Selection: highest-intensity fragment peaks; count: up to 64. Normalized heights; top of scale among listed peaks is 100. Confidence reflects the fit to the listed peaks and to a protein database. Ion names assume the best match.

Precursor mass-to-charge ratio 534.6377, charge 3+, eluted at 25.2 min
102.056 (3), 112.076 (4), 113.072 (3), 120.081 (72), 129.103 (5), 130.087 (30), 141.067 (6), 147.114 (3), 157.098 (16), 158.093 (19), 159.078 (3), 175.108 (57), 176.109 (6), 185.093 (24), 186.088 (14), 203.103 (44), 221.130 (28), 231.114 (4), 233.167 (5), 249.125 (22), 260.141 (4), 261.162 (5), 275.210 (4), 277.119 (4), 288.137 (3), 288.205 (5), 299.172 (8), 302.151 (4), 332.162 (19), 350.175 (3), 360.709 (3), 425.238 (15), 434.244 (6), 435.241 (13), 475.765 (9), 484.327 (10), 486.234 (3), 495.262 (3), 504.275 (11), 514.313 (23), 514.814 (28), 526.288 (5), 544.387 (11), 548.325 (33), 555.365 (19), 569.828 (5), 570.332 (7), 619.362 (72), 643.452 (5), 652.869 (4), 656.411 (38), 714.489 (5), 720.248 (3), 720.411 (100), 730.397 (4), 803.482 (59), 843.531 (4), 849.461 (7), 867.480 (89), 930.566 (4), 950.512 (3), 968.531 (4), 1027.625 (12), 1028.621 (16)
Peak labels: immonium E 102.056, immonium F 120.081, y(1)-H2O+ 129.103, y(1)-NH3+ 130.087, y(1)+ 147.114, a(2)+ 158.093, b(2)+ 186.088, y(2)+ 275.210, b(3)+ 299.172, y(10)++ 514.313, y(10)++ iso1 514.814, y(5)+ 544.387, y(11)-H2O++ 569.828, y(6)+ 643.452, y(7)+ 714.489, y(8)+ 843.531, y(9)+ 930.566, y(10)+ 1027.625, y(10)+ iso1 1028.621
Candidate sequences:
* NALFEPSEAVGIVKK	99%
Formula: C73H120N18O22 | Bond coverage: 10 of 14 | From protein: Large ribosomal subunit protein uL1 (rplA, A0A8S0X3I8) | Position in protein: 18-32 | Protein's organism: Acididesulfobacillus acetoxydans | Observed mass: 1600.891 Da | Stretches of unproven order: N1-A2, F4-E5, G11-V13
Probable co-eluting peptide: TTFTALM[+15.9949]LR [z=2] - b(2)+ 203.103, y(2)+ 288.205, b(3)+ 350.175, y(3)+ 435.241, y(4)+ 548.325, y(5)+ 619.362, y(6)+ 720.411, y(7)+ 867.480, y(8)+ 968.531

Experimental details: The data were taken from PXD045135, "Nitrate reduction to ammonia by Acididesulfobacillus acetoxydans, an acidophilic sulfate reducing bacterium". Sample origin: Acididesulfobacillus acetoxydans. Recorded for this sample: strain: DSM 29876; material: cells; medium: anoxic basal medium with glycerol and yeast extract; time: mid-exponential phase; treatment: nitrate as electron acceptor (20 mM nitrate). Protein cleavage by trypsin. Instrument: Orbitrap Exploris 480, HCD.